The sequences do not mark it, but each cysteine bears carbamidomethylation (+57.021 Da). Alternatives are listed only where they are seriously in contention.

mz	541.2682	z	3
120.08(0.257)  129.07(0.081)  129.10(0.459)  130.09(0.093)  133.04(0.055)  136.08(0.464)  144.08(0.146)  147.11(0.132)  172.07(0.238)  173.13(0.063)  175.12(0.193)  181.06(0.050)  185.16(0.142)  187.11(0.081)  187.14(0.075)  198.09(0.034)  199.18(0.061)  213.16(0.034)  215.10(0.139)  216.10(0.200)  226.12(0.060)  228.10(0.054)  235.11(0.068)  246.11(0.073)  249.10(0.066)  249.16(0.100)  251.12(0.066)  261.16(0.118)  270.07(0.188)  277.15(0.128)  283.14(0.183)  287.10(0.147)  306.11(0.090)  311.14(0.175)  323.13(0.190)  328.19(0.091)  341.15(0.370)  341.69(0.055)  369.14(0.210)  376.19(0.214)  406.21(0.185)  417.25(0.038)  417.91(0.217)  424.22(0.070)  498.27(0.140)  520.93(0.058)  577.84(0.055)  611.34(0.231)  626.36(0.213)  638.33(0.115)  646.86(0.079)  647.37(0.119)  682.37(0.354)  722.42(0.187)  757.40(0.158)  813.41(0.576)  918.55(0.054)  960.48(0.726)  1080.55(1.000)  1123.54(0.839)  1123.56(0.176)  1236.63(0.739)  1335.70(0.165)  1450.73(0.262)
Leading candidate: [Carbamyl]-QDVIYFMAGHNRK (prob. 80%)
Labelled peaks:
imm F 120.08
AG internal 129.07
y1-H2O 129.10
y1-NH3 130.09
imm Y 136.08
a1 144.08
y1 147.11
b1 172.07
VI-CO internal 185.16
DV-CO internal 187.11
VI internal 213.16
DV internal 215.10
IY-CO internal 249.16
b2-NH3 270.07
IY internal 277.15
YF-CO internal 283.14
b2 287.10
YF internal 311.14
DVI internal 328.19
y6^2 341.69
b3-NH3 369.14
y3 417.25
IYF internal 424.22
y5 611.34
y6 682.37
y7 813.41
y8 960.48
y9 1123.54
y10 1236.63
y11 1335.70
y12 1450.73

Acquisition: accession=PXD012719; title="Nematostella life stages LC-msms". The sample originates from Nematostella vectensis. The protease here was trypsin. Note that the instrument was Q Exactive. These are deconvoluted peaks, so an ion of higher charge, the precursor included, can appear at its 1+ m/z.